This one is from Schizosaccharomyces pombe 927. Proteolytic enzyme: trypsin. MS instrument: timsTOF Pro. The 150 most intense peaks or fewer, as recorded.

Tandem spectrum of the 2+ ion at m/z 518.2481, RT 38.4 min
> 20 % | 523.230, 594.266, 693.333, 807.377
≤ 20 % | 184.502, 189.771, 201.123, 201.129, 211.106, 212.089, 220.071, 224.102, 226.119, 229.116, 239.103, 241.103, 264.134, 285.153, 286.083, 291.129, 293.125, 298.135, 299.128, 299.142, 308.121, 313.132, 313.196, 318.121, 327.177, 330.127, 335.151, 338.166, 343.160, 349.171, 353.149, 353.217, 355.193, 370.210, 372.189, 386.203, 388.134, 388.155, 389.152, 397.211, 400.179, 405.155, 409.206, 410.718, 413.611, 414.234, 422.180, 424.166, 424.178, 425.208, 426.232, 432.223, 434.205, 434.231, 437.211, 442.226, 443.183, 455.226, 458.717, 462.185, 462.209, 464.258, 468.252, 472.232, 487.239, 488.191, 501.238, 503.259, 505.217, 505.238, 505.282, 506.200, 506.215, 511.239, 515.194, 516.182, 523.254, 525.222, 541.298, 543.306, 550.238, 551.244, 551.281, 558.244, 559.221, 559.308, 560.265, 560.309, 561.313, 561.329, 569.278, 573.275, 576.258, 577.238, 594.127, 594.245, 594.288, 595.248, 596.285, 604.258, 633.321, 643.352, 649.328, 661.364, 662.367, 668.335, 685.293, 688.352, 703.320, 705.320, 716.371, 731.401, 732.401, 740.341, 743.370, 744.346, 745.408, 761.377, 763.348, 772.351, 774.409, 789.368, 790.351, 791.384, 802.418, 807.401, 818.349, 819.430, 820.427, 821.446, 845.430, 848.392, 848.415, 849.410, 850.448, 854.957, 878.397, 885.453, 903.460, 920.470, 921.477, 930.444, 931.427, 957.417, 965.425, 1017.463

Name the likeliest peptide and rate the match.
DINVATSC[+57.0215]R
Posterior probability: 99%

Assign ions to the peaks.
201.12 = a2+ | 211.11 = b2-H2O+ | 229.12 = b2+ | 285.15 = int. NVA | 318.12 = y2-NH3+ | 335.15 = y2+ | 338.17 = y6-H2O++ | 343.16 = b3+ | 386.20 = int. NVAT | 405.16 = y3-NH3+ | 414.23 = a4+ | 422.18 = y3+ | 425.21 = b4-NH3+ | 442.23 = b4+ | 505.22 = y4-H2O+ | 506.20 = y4-NH3+ | 523.23 = y4+ | 576.26 = y5-H2O+ | 577.24 = y5-NH3+ | 594.27 = y5+ | 693.33 = y6+ | 789.37 = y7-H2O+ | 790.35 = y7-NH3+ | 807.38 = y7+ | 920.47 = y8+

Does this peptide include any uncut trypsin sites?
None.